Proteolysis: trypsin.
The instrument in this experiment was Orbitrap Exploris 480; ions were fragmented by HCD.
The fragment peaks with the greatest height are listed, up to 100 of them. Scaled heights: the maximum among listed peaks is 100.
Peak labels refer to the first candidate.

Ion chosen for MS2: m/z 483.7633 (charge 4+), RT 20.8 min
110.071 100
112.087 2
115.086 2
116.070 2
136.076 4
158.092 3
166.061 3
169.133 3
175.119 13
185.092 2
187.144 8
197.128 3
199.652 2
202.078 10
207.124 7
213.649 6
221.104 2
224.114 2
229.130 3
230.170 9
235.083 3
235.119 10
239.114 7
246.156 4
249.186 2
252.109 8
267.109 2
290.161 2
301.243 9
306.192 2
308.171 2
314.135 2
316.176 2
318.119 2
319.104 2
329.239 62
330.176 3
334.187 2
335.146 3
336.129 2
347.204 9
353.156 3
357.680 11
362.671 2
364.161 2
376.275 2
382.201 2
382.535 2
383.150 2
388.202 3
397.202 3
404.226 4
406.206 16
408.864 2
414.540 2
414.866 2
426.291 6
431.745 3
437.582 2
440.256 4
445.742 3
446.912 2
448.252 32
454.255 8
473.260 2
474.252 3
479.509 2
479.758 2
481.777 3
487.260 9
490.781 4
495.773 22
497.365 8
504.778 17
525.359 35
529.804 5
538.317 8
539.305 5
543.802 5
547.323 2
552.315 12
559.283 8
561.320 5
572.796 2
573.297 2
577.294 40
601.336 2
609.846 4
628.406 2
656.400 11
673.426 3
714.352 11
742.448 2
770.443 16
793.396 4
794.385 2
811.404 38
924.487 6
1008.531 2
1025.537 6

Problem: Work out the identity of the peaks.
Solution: immonium H (110.071) | immonium R-NH3 (112.087) | y1-NH3 (158.092) | PV-CO internal (169.133) | y1 (175.119) | PV internal (197.128) | PH-CO internal (207.124) | HT-H2O internal (221.104) | NH-CO internal (224.114) | y2-NH3 (229.130) | tag ion (230.170) | PH internal (235.119) | HT internal (239.114) | y2 (246.156) | NH internal (252.109) | HQ[Deamidated] internal (267.109) | a1 (301.243) | b1 (329.239) | y3-NH3 (330.176) | NHT-H2O internal (335.146) | y3 (347.204) | NHT internal (353.156) | y6^2 (357.680) | PHQ[Deamidated] internal (364.161) | MNH internal (383.150) | y10^3 (388.202) | y7-H2O^2 (397.202) | y7^2 (406.206) | b2 (426.291) | b6-NH3^2 (445.742) | y4 (448.252) | b6^2 (454.255) | parent-NH3^4 (479.509) | parent-NH3^4+i (479.758) | b7-H2O^2 (495.773) | a3 (497.365) | b7^2 (504.778) | b3 (525.359) | b8-H2O^2 (552.315) | y5-H2O (559.283) | b8^2 (561.320) | y10-H2O^2 (572.796) | y10-H2O^2+i (573.297) | y5 (577.294) | b9-NH3^2 (601.336) | b9^2 (609.846) | a4 (628.406) | b4 (656.400) | y6 (714.352) | a5 (742.448) | b5 (770.443) | y7-H2O (793.396) | y7-NH3 (794.385) | y7 (811.404) | y8 (924.487) | y9 (1025.537)

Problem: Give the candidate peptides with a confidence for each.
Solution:
1. [TMT6plex]-VPVMNHTIPHQ[Deamidated]TTAR (confident, 99%)

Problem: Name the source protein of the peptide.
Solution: Small ribosomal subunit protein uS5 (rpsE, A0A1Z3W7G6, Chryseobacterium indologenes), residues 80 to 94 (shared; other genes: 1).

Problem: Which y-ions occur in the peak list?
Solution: y1, y2, y3, y4, y5, y6, y7, y8, y9 and y10.

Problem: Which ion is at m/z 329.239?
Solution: The peak at m/z 329.239 is b1: the first residue (V), charge 1+.

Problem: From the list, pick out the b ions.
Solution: b1, b2, b3, b4, b5, b6, b7, b8 and b9.